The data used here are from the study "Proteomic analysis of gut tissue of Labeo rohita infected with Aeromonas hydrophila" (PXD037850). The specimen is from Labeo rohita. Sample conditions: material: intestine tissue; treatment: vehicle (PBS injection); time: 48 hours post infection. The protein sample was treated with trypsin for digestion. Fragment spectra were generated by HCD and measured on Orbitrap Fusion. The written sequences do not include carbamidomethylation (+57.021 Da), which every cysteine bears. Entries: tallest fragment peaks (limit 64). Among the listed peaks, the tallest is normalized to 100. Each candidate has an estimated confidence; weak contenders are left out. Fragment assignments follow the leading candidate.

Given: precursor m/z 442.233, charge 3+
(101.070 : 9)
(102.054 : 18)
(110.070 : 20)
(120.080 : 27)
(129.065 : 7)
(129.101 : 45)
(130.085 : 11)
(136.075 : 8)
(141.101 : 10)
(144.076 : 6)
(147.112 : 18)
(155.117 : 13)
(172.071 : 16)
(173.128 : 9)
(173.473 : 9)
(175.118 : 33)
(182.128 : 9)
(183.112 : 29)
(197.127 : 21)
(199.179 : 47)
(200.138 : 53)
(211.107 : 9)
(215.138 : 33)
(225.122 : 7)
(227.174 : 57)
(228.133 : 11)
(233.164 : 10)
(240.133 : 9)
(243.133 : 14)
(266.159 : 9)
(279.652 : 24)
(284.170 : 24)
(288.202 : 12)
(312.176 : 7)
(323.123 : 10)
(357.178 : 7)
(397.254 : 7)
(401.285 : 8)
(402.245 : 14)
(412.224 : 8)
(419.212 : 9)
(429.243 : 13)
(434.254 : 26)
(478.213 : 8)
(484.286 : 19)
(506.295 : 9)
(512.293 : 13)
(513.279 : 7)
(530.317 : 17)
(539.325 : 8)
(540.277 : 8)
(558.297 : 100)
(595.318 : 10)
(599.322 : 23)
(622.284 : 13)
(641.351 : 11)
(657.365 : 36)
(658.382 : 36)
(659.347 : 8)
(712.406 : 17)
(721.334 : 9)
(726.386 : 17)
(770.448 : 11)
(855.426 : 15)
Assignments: 147.11 [y1+], 284.17 [y2+], 397.25 [y3+], 484.29 [y4+], 726.39 [y6+], 855.43 [y7+], 228.13 [b2+], 357.18 [b3+], 129.10 [y1-H2O+], 130.09 [y1-NH3+], 266.16 [y2-H2O+], 595.32 [y5-NH3+], 419.21 [y7-H2O++], 540.28 [y9-H2O++], 211.11 [b2-NH3+], 200.14 [a2+], 101.07 [imm Q], 102.05 [imm E], 110.07 [imm H]
Best candidate: NLELENQSLHK
How sure: 99%
Other possibilities: none found
PTMs: none
Monoisotopic mass: 1323.6783 Da
Precursor neutral mass: 1323.677 Da
Residues whose order the peaks leave open: N1-L2, N6-Q7